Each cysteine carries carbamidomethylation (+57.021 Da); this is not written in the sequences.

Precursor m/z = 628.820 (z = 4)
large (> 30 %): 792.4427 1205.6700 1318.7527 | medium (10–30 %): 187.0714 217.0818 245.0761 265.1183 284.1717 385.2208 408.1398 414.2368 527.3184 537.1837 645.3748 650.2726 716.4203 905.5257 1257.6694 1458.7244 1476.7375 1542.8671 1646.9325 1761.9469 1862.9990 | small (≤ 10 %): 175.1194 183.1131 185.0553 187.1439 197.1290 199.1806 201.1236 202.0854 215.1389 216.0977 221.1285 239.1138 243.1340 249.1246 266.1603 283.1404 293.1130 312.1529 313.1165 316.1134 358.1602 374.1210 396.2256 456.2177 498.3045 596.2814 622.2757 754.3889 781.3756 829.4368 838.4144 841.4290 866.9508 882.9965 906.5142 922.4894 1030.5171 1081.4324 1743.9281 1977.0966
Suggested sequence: YEDEITDSQIIGDKIFFLTHK
Confidence: 0.99
PTMs: none
Molecular formula: C115H174N26O37
Monoisotopic mass: 2511.2533 Da
Matched intensity: 70%
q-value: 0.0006
Protein: prolyl oligopeptidase (SAMN05444388_102614, A0A1M5JMP6)
Residues: 301-321
Species: Flavobacterium johnsoniae
Measured neutral mass: 2511.251 Da
Residues whose order the peaks leave open: Y1-E2, S8-Q9, G12-K14, H20-K21
Annotated peaks: 187.14 -> int(IT-28), 197.13 -> int(IT-18), 215.14 -> int(IT), 216.10 -> int(SQ), 217.08 -> int(TD), 239.11 -> int(TH), 243.13 -> int(EI), 245.08 -> int(ED), 265.12 -> a2, 266.16 -> y2-18, 284.17 -> y2, 293.11 -> b2, 358.16 -> int(DEI), 374.12 -> int(EDE), 385.22 -> y3, 408.14 -> b3, 414.24 -> int(IGDK), 498.30 -> y4, 537.18 -> b4, 622.28 -> a5, 645.37 -> y5, 650.27 -> b5, 716.42 -> y12(2+), 792.44 -> y6, 905.53 -> y7, 1081.43 -> b9, 1205.67 -> y10, 1318.75 -> y11, 1542.87 -> y13-17, 1646.93 -> y14, 1743.93 -> y15-18, 1761.95 -> y15, 1863.00 -> y16

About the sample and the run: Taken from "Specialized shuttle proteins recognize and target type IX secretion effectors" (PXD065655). Species sampled: Flavobacterium johnsoniae. Sample conditions: strain: CJ1827 (streptomycin-resistant derivative of ATCC 17061); material: cell lysate; medium: Casitone Yeast Extract (CYE); extract: anti-GFP co-immunoprecipitation after DSSO cross-linking. Enzyme used for proteolysis: trypsin. Spectrometer: Q Exactive Plus. Processing: isotope clusters collapsed and converted to charge 1; other peaks left as measured.